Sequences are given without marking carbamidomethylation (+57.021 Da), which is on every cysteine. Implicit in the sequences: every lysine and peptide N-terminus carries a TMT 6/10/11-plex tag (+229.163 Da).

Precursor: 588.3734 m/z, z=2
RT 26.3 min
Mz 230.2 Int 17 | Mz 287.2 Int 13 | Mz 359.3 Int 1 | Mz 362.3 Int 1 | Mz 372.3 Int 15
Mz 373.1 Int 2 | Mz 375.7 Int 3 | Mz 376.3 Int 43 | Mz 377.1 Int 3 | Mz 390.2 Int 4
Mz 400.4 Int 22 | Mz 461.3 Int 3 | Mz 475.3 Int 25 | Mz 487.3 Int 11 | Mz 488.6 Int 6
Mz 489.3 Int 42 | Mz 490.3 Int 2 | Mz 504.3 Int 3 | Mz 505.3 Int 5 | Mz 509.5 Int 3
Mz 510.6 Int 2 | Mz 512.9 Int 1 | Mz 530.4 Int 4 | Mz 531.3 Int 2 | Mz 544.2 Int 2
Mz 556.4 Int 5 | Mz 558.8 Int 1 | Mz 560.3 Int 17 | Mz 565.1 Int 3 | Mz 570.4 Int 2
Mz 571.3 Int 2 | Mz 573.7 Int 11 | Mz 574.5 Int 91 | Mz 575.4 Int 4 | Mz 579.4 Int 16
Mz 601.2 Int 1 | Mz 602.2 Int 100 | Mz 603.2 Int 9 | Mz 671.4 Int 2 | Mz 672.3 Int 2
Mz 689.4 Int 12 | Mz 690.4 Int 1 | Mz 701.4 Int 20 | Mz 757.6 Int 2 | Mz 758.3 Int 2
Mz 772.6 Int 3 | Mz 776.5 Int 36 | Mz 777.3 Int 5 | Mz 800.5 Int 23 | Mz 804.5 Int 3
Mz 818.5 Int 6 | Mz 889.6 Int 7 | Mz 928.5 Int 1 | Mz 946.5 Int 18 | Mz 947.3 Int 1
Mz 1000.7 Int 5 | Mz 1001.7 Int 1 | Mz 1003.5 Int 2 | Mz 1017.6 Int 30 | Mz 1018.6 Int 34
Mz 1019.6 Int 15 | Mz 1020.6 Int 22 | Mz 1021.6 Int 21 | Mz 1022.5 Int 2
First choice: GAESLLK (0.98)
Modified residues: only the fixed ones
Elemental formula: C47[13C]8H96N10[15N]2O15
Error: -0.4 ppm
Explained intensity: 36%
Bond coverage: 6 of 6
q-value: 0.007
Observed mass: 1174.732 Da
Order taken from the database: none
Annotation:
b1	287.2
y1	376.3
y1 iso1	377.1
b3	487.3
y2	489.3
y2 iso1	490.3
b4-H2O	556.4
b4	574.5
b4 iso1	575.4
prec-H2O++	579.4
y4	689.4
y4 iso1	690.4
a6	772.6
b6	800.5
y5	818.5
y6	889.6

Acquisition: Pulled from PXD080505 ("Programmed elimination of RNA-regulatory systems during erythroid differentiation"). The study covers Homo sapiens and Mus musculus. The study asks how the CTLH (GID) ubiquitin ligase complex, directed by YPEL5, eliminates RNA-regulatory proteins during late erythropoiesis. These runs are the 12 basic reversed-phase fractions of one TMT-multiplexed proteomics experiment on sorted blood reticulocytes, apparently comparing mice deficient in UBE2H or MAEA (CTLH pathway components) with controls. Proteins were cut into peptides with trypsin. Fragmentation was carried out by CID. The fragment scans are low resolution (about ±0.5 m/z).